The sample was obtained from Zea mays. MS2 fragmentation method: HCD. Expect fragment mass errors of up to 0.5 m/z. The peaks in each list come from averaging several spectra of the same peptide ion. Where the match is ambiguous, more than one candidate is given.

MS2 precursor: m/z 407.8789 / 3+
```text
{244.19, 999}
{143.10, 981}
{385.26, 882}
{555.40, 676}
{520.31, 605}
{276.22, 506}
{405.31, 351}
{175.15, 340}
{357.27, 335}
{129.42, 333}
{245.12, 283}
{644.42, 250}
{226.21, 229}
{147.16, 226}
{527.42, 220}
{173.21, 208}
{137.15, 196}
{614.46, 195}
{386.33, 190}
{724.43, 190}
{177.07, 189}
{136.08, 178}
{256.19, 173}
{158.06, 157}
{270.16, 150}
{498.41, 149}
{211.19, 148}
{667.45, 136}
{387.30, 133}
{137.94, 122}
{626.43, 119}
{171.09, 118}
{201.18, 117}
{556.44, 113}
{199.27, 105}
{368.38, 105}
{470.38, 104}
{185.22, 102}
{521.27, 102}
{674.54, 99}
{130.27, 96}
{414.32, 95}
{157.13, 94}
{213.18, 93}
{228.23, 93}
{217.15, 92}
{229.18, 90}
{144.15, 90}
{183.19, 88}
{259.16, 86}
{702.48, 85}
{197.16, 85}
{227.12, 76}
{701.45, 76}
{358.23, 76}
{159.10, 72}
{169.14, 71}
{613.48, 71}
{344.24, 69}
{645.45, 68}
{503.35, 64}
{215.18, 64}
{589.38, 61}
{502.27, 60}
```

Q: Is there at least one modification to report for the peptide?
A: No reportable modification.

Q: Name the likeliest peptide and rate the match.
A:
1) RVEIGFDETR | very high

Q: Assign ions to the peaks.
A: 385.26 = b3 | 555.40 = b5 | 520.31 = y4 | 276.22 = y2 | 405.31 = y3 | 175.15 = y1 | 357.27 = a3 | 386.33 = b3 M+1 | 724.43 = y6 | 256.19 = b2 | 498.41 = b4 | 667.45 = y5 | 556.44 = b5 M+1 | 470.38 = a4 | 521.27 = y4 M+1 | 157.13 = y1-18 | 228.23 = a2 | 259.16 = y2-17 | 702.48 = b6 | 503.35 = y4-17 | 502.27 = y4-18